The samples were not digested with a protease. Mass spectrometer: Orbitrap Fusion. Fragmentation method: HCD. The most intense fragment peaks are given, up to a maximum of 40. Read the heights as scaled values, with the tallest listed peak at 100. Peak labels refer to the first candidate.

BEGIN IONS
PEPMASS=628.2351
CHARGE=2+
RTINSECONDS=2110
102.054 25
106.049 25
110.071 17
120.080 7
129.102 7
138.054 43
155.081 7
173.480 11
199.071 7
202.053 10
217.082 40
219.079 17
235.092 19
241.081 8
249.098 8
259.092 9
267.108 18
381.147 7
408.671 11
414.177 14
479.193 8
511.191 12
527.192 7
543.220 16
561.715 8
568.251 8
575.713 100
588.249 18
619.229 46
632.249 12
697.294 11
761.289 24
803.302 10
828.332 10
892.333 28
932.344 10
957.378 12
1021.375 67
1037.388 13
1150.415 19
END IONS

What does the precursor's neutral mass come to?
1254.456 Da [(m/z − 1.00728) × 2].

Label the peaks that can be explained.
[(102.054, "imm E"), (106.049, "y1"), (110.071, "imm H"), (120.080, "imm F"), (155.081, "b2-CH4SO"), (217.082, "y2-H2O"), (219.079, "b2"), (235.092, "y2"), (241.081, "int EE-H2O"), (249.098, "int EH-H2O"), (259.092, "int EE"), (267.108, "int EH"), (381.147, "b6²⁺"), (414.177, "int FEH"), (511.191, "b8²⁺"), (527.192, "int EHEM"), (543.220, "int FEHE"), (568.251, "b5-CH4SO"), (575.713, "b9²⁺"), (619.229, "precursor-H2O²⁺"), (632.249, "b5"), (697.294, "b6-CH4SO"), (761.289, "b6"), (828.332, "b7-CH4SO"), (892.333, "b7"), (957.378, "b8-CH4SO"), (1021.375, "b8"), (1037.388, "y8"), (1150.415, "b9")]

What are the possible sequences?
AM[Oxidation]FEHEMEES [confident]

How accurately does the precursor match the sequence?
Compared with the calculated m/z (628.2339), the error amounts to +1.9 ppm.

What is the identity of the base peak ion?
At m/z 575.713 the ion is b9²⁺, which denotes the first 9 residues (AMFEHEMEE), charge 2+.